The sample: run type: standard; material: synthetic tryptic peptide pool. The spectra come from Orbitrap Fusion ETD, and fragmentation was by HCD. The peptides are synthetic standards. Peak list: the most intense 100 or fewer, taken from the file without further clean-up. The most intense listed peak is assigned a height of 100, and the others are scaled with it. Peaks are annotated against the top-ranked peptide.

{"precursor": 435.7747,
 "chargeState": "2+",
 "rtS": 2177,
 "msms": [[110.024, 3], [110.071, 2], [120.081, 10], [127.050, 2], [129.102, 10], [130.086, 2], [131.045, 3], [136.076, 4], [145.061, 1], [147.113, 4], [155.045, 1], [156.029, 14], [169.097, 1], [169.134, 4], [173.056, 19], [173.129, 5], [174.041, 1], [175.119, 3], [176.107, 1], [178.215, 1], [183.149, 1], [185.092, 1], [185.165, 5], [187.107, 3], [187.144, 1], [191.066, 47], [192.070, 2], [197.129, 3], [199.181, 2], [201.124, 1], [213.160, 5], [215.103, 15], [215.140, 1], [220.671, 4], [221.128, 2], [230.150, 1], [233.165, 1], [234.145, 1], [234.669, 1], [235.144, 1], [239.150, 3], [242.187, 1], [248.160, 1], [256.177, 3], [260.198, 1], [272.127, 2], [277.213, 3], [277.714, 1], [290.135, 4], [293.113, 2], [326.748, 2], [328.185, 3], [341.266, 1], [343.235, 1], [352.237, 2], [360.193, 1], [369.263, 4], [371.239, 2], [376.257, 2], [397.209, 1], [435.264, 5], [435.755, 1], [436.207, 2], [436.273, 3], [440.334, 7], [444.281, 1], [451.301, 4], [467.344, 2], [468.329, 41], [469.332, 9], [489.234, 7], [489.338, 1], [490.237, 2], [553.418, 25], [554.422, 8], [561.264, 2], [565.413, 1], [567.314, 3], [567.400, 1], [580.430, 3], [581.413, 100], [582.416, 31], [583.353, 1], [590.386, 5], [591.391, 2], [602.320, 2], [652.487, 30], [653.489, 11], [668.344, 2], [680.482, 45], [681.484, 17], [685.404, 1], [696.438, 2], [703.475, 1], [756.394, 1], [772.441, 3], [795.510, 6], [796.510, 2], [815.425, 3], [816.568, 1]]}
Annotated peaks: 191.066 (y(2) +DG), 290.135 (y(3) +V), 256.177 (b(2) +VR), 369.263 (b(3) +L), 468.329 (b(4) +V), 234.669 (b(4)^2), 581.413 (b(5) +I), 680.482 (b(6) +V), 795.510 (b(7) +D), 173.056 (y(2)-H2O), 272.127 (y(3)-H2O), 239.150 (b(2)-NH3), 352.237 (b(3)-NH3), 451.301 (b(4)-NH3), 341.266 (a(3)), 440.334 (a(4)), 553.418 (a(5)), 652.487 (a(6)), 185.165 (internal LV-CO), 187.107 (internal VD-CO), 213.160 (internal LV), 215.103 (internal VD), 328.185 (internal IVD), 192.070 (y(2) iso1), 469.332 (b(4) iso1), 554.422 (a(5) iso1), 582.416 (b(5) iso1), 653.489 (a(6) iso1), 681.484 (b(6) iso1), 796.510 (b(7) iso1)
Top hit: VRLVIVDG
How sure: 99%
Modifications: none
Monoisotopic mass: 869.5335 Da
Cleavages seen: 6 of 7
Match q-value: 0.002
Observed mass: 869.535 Da
Order taken from the database: V1-R2